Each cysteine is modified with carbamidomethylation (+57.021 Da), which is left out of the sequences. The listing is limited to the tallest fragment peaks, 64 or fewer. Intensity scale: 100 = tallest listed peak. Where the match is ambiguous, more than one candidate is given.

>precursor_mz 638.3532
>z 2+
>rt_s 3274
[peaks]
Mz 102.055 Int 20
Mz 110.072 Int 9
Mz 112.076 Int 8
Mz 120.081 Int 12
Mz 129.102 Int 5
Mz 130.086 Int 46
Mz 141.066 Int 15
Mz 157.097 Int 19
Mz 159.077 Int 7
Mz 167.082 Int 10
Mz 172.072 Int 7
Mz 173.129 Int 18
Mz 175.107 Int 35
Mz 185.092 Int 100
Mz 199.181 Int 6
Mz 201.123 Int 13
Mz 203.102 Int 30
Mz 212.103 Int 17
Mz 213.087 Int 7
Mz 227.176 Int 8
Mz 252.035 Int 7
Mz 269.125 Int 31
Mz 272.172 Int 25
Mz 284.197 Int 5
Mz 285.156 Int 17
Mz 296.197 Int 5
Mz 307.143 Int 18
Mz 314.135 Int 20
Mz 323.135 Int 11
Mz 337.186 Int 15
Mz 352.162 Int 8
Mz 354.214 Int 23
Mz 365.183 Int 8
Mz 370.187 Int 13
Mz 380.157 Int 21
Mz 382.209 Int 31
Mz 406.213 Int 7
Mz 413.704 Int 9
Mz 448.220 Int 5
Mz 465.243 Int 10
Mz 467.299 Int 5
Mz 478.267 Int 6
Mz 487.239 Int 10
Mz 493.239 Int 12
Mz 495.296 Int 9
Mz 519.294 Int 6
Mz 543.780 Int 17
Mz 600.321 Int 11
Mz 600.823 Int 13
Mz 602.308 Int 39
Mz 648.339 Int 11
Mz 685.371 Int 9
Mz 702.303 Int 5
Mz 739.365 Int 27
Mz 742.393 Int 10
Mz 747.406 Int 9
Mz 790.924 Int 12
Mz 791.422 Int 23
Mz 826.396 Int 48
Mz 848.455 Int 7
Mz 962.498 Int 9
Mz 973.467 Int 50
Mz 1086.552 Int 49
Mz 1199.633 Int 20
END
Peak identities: 307.14 = y2 +CK; 406.21 = y3 +V; 519.29 = y4 +L; 648.34 = y5 +E; 747.41 = y6 +V; 848.46 = y7 +T; 962.50 = y8 +N; 201.12 = b2 +LS; 129.10 = y1-18; 130.09 = y1-17; 296.20 = b3-18; 173.13 = a2; 102.06 = imm. E
Best match: LSLNTVELVCK (very likely, 90%)
PTMs: only the fixed ones
Intensity explained: 16%
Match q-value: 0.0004
Precursor neutral mass: 1274.692 Da
Order not shown by the fragments: L1-S2, C10-K11

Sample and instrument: The study covers Mus musculus and Rattus norvegicus. Digest: trypsin.